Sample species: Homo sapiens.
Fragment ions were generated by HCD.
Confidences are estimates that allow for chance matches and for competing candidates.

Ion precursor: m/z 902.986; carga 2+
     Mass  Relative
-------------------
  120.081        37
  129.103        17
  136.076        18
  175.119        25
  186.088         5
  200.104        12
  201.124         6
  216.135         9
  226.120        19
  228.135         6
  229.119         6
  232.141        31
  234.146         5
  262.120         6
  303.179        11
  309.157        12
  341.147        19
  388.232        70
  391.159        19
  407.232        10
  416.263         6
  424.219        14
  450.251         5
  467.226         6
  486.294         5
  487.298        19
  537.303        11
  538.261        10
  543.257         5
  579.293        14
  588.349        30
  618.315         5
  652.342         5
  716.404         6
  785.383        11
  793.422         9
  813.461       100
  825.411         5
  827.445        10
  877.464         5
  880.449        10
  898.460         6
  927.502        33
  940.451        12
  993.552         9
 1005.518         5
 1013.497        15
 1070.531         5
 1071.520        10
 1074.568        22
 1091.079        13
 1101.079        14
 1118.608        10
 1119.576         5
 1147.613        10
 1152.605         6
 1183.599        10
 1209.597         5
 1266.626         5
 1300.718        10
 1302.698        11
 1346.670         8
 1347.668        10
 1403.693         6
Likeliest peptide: FLEIDIFNPQTVGVGR, 0.99
Mods: none; Elemental formula: C83H129N21O24; Theoretical neutral mass: 1803.9519 Da; Intensity explained: 49%; Protein match: Sorting nexin-12 (SNX12, Q9UMY4); Position in protein: 29-44; Measured neutral mass: 1803.957 Da; Residues whose order the peaks leave open: F1-D5, G13-V14
Peak assignments: 120.081 -> imm(F) | 175.119 -> y1 | 201.124 -> internal TV | 226.120 -> internal PQ | 229.119 -> internal ID | 232.141 -> y2 | 262.120 -> internal FN | 388.232 -> y4 | 407.232 -> y8++ | 487.298 -> y5 | 588.349 -> y6 | 618.315 -> b5 | 716.404 -> y7 | 813.461 -> y8 | 927.502 -> y9 | 1074.568 -> y10